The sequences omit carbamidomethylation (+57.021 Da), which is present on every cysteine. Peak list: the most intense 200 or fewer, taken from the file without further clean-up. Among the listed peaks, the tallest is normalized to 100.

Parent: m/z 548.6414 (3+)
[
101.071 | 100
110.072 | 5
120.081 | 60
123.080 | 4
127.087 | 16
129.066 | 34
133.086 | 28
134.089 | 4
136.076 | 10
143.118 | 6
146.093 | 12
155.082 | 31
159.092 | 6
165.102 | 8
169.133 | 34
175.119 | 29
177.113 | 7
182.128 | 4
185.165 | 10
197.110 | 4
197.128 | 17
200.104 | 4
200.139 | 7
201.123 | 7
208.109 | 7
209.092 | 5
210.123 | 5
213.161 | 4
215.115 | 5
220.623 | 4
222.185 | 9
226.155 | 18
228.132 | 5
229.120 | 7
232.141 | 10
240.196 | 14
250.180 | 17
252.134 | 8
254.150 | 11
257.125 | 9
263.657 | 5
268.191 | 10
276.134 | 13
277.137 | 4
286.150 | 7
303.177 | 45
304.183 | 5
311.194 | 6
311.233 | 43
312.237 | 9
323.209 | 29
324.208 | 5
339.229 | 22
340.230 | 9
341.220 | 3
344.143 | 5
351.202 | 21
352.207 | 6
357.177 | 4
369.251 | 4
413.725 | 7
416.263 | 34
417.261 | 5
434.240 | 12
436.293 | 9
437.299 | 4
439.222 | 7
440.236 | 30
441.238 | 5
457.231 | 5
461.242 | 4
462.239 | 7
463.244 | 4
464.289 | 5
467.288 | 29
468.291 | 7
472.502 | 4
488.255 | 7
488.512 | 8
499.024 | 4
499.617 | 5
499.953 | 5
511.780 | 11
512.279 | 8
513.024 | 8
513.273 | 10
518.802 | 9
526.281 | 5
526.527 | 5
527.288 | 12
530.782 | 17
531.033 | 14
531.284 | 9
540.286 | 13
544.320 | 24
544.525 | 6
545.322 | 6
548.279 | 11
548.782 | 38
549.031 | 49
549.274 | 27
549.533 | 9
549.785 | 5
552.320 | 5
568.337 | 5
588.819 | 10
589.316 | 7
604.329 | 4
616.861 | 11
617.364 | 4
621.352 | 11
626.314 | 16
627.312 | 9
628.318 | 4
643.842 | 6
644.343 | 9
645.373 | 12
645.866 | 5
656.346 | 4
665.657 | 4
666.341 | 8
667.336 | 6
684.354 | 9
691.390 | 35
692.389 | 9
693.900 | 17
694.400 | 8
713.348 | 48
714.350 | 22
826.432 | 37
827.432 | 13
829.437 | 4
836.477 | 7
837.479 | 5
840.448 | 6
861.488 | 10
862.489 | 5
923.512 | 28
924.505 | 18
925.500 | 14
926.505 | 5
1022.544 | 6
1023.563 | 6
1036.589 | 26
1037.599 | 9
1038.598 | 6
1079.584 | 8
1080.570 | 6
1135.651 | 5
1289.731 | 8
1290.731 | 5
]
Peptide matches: {"QVIDLDVGLFQLAGR": "99%"}
PTMs: none
Formula: C74H122N20O22
Explained intensity: 27%
Neutral mass: 1642.902 Da
Stretches of unproven order: Q1-V2, D4-D6
Assignments: 101.071 [a1], 120.081 [immonium F], 175.119 [y1], 200.139 [a2], 210.123 [b2-H2O], 215.115 [y2-NH3], 228.132 [b2], 232.141 [y2], 286.150 [y3-NH3], 303.177 [y3], 304.183 [y3 13C], 323.209 [b3-H2O], 341.220 [b3], 344.143 [internal DLD], 416.263 [y4], 439.222 [b4-NH3], 457.231 [internal IDLD], 527.288 [y5-NH3], 544.320 [y5], 545.322 [y5 13C], 643.842 [y12-NH3^2], 644.343 [y12-NH3^2 13C], 666.341 [b6-H2O], 667.336 [b6-NH3], 684.354 [b6], 691.390 [y6], 692.389 [y6 13C], 840.448 [b8], 861.488 [y8], 862.489 [y8 13C]

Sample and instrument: The protease here was trypsin. Spectra were acquired by HCD fragmentation; the instrument was Q Exactive HF.